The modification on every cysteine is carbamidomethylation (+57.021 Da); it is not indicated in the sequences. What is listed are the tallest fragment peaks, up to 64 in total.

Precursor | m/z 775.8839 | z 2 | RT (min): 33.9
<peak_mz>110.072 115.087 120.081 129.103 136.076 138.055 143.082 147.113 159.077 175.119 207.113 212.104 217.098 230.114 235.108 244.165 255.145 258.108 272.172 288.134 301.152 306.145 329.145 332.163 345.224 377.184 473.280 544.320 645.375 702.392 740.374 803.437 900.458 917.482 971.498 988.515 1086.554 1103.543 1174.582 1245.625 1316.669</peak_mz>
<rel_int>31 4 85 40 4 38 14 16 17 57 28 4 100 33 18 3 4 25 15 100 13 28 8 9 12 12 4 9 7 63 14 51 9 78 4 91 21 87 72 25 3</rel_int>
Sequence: FSAAADANTGTAQAVR [very strong, 99%]
Chemical formula: C64H103N21O24 | Precursor mass error: +3.1 ppm | Cleavages seen: 12 of 15 | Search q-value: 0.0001 | Order not fixed by the main ion series: F1-S2, G10-T11, A14-V15
Interpreted peaks: int. AA-CO at 115.087, F immonium at 120.081, int. AA at 143.082, int. SA at 159.077, y1 at 175.119, a2 at 207.113, int. SAA-H2O at 212.104, b2-H2O at 217.098, int. SAA at 230.114, b2 at 235.108, int. AAD at 258.108, b3-H2O at 288.134, int. TAQ at 301.152, b3 at 306.145, int. AAAD at 329.145, y3 at 345.224, b4 at 377.184, y4 at 473.280, y5 at 544.320, y7 at 702.392, y8 at 803.437, y9-NH3 at 900.458, y9 at 917.482, y10-NH3 at 971.498, y10 at 988.515, y11 at 1103.543, y12 at 1174.582, y13 at 1245.625

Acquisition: Sample source (organism): Arabidopsis thaliana. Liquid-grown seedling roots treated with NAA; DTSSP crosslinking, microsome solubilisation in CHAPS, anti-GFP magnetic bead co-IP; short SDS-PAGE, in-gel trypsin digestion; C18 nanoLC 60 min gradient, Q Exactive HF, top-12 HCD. Experimental condition: strain: Col-0; material: roots; treatment: naphthyl acetic acid; dose: 5 µM; time: 3 days after treatment (17 days growth); medium: 0.3x Murashige and Skoog, 1% sucrose, liquid; extract: anti-GFP co-immunoprecipitation of crosslinked microsomes. The digest was prepared with trypsin.